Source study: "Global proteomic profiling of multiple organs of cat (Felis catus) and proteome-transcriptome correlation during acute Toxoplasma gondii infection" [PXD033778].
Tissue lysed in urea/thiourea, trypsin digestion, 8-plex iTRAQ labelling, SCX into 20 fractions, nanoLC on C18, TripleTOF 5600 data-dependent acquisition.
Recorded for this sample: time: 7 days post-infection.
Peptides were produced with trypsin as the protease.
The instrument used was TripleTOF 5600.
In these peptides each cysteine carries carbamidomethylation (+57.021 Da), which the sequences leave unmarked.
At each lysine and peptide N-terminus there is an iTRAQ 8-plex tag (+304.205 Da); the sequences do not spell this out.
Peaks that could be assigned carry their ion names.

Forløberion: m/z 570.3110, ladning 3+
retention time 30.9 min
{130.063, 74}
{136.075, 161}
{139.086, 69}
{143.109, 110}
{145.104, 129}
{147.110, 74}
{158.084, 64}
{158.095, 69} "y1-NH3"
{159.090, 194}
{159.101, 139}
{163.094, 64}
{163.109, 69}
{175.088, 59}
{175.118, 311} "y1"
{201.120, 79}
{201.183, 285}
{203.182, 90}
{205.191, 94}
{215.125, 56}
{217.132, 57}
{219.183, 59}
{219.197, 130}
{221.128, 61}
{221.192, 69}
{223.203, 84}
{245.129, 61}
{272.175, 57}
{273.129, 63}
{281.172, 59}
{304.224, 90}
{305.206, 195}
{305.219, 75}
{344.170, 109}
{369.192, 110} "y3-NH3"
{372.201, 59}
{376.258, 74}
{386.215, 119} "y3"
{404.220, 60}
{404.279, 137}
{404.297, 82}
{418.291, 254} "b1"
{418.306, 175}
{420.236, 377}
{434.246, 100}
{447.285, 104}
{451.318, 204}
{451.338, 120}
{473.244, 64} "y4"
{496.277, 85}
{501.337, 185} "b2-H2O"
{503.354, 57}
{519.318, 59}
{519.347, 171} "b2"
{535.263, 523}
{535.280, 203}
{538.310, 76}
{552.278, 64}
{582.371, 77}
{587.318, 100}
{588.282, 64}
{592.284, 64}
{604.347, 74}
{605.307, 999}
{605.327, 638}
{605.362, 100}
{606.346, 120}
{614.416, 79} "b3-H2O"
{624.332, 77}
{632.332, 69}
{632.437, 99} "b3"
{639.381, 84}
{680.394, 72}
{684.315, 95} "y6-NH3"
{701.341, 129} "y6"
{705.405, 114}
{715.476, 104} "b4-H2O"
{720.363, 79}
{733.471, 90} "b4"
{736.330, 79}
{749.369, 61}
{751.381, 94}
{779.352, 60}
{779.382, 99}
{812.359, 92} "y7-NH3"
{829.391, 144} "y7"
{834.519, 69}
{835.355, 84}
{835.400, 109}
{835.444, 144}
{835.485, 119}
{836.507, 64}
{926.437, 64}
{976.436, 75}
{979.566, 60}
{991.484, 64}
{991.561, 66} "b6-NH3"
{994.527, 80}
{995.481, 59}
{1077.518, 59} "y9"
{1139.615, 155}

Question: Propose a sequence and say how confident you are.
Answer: LTITFQNNSPNR
How sure: 99%

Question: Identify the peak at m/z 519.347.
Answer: The annotation at m/z 519.347 is b2, which stands for the first 2 residues (LT), charge 1+.

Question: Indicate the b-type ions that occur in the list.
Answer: b1, b2, b3 and b4.